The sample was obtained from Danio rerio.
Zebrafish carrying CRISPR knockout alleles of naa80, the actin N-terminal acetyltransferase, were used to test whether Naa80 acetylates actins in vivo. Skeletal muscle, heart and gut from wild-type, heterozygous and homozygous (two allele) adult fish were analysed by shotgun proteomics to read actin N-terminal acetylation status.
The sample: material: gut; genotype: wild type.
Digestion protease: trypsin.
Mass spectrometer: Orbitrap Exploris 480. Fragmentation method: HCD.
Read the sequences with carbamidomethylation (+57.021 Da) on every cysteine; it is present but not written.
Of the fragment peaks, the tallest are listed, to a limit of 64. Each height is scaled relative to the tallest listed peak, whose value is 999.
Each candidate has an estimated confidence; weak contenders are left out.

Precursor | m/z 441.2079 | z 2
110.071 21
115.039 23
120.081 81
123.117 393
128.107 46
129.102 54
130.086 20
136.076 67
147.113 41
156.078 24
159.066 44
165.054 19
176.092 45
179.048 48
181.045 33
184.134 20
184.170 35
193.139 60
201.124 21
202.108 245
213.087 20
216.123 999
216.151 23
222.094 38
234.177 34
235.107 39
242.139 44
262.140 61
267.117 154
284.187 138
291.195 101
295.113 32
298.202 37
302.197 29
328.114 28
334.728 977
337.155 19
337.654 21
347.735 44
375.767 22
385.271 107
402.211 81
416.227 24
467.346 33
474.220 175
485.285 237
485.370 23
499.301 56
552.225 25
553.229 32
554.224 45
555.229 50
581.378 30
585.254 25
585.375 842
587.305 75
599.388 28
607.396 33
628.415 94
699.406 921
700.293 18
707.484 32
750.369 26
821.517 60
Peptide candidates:
* MYLPDDK	90%
Modifications: none | Theoretical neutral mass: 880.4001 Da | Mass error: +1.4 ppm | Matched intensity: 10% | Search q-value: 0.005 | Protein's organism: Danio rerio | Order not fixed by the main ion series: P4-D5
What each peak is:
129.102 y1-H2O+
130.086 y1-NH3+
136.076 imm(Y)
147.113 y1+
262.140 y2+
267.117 a2+
295.113 b2+
474.220 y4+
587.305 y5+
750.369 y6+